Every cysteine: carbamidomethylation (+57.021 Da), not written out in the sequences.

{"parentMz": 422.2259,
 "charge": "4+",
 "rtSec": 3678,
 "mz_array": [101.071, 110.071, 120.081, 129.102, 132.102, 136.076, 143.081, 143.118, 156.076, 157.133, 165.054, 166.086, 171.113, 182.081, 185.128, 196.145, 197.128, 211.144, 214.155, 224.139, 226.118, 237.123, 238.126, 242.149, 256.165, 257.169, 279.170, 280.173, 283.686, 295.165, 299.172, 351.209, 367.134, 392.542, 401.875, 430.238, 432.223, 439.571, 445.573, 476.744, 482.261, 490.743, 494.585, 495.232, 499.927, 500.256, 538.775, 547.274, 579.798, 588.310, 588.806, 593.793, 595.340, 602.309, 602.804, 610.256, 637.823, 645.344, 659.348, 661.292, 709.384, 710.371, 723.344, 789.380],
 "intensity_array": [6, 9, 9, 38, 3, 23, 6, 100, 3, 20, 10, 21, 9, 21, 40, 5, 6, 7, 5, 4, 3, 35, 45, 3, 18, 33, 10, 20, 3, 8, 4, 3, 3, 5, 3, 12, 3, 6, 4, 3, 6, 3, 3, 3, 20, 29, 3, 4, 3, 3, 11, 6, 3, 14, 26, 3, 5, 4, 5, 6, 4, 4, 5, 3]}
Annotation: 101.071: Q immonium, 110.071: H immonium, 136.076: Y immonium, 143.118: a2, 171.113: b2, 182.081: y1, 295.165: y2, 299.172: b3, 367.134: NDH internal, 432.223: y3, 495.232: KNDH internal, 637.823: y10++, 661.292: y5
Likeliest peptide: GIQLKEIDKNDHLY
Assignment confidence: high
Share of listed intensity explained: 27%
Backbone bonds with an ion: 7 of 13
Observed mass: 1684.874 Da

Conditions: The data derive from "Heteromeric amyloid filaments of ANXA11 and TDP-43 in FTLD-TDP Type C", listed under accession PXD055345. Sample source (organism): Homo sapiens. Conditions of this sample: material: prefrontal cortex, sarkosyl-insoluble filament extract; clinical group: FTLD-TDP type C; extract: sarkosyl-insoluble, chymotrypsin digest; fraction: 2. Digested with chymotrypsin. Fragment spectra were generated by HCD and measured on Q Exactive Plus.